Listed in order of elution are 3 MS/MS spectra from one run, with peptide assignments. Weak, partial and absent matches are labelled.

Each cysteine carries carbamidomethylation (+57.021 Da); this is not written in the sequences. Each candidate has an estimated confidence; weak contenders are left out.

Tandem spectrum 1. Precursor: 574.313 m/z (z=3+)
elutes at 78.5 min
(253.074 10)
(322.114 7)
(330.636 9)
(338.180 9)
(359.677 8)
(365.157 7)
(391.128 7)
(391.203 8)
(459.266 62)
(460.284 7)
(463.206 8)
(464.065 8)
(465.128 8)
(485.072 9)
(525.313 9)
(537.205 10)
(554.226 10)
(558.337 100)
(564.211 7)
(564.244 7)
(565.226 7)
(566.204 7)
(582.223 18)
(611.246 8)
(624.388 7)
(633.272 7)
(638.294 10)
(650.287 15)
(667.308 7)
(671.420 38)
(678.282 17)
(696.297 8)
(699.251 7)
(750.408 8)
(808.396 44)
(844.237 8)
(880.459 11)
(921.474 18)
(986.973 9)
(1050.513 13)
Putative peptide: GNADSHLLLEIVGGGLR
Conf.: very likely
Modified residues: none
Matched peaks:
- internal SHL, 338.180
- y5+, 459.266
- a6+, 554.226
- y6+, 558.337
- b6-H2O+, 564.211
- b6+, 582.223
- y7+, 671.420
- b7-NH3+, 678.282
- b8+, 808.396
- b9+, 921.474
- b10+, 1050.513

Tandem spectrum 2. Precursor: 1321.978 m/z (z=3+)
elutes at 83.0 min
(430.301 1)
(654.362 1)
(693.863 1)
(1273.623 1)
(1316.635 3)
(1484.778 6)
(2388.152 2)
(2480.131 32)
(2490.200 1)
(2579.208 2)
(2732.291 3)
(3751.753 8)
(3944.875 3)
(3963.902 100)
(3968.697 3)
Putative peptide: VLPACLPEKDYVVPPGTECYVTGWGETQGTGGDGLLK
Conf.: toss-up
Matched peaks:
- y4+, 430.301
- b6+, 654.362
- b23++, 1273.623
- b13+, 1484.778
- b21+, 2388.152
- y24+, 2480.131
- y25+, 2579.208
- b24+, 2732.291
- y35+, 3751.753
- prec+, 3963.902

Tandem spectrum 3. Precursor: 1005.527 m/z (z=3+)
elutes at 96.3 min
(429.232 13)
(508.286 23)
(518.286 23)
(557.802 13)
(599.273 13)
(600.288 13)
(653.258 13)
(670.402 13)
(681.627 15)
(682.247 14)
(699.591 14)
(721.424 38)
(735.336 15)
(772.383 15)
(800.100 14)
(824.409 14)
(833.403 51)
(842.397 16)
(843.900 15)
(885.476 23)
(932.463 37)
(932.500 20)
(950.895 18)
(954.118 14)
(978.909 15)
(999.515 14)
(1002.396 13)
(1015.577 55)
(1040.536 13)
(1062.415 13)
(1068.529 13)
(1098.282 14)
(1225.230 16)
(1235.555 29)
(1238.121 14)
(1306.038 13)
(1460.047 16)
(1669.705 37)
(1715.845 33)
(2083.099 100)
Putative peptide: AYADALEVVPSTLAENAGLNPISTVTELR
Conf.: toss-up
Matched peaks:
- b8+, 833.403
- b9+, 932.463
- prec-H2O+++, 999.515
- y9+, 1015.577
- b17+, 1715.845
- y20+, 2083.099

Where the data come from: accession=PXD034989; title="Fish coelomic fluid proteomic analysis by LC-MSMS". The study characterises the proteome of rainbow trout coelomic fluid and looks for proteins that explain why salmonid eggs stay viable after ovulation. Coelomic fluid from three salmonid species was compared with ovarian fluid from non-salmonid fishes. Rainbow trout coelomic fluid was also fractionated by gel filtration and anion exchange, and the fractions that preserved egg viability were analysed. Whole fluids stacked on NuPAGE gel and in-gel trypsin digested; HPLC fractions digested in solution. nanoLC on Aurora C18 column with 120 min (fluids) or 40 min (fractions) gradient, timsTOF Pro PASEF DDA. For digestion, trypsin was used. The spectra were recorded on timsTOF Pro.